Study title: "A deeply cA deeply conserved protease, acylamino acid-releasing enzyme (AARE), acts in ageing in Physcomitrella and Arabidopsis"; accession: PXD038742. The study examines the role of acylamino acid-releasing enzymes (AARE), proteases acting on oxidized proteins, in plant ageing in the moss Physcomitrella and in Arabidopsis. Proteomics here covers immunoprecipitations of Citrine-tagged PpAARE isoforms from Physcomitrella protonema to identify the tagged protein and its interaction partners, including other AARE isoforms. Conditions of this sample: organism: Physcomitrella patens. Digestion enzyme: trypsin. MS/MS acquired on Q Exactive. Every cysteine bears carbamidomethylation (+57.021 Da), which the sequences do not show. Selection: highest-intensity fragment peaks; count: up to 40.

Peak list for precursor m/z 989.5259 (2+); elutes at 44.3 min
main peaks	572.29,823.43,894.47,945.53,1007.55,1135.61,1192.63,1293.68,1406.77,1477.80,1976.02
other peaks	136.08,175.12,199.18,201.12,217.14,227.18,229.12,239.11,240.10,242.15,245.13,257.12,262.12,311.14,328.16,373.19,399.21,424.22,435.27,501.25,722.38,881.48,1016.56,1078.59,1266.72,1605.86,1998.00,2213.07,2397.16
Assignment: MLQQAITGGALATASEFIR
Confidence: 99%
Modifications: none | Error: +1.0 ppm | Matched intensity: 72% | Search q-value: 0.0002 | Measured neutral mass: 1977.037 Da
Peak labels: 175.12 -> y1+, 217.14 -> a2+, 242.15 -> int(LQ), 245.13 -> b2+, 257.12 -> int(QQ), 328.16 -> int(QQA), 373.19 -> b3+, 435.27 -> y3+, 501.25 -> b4+, 572.29 -> b5+, 722.38 -> y6+, 823.43 -> y7+, 894.47 -> y8+, 1007.55 -> y9+, 1078.59 -> y10+, 1135.61 -> y11+, 1192.63 -> y12+, 1293.68 -> y13+, 1406.77 -> y14+, 1477.80 -> y15+, 1605.86 -> y16+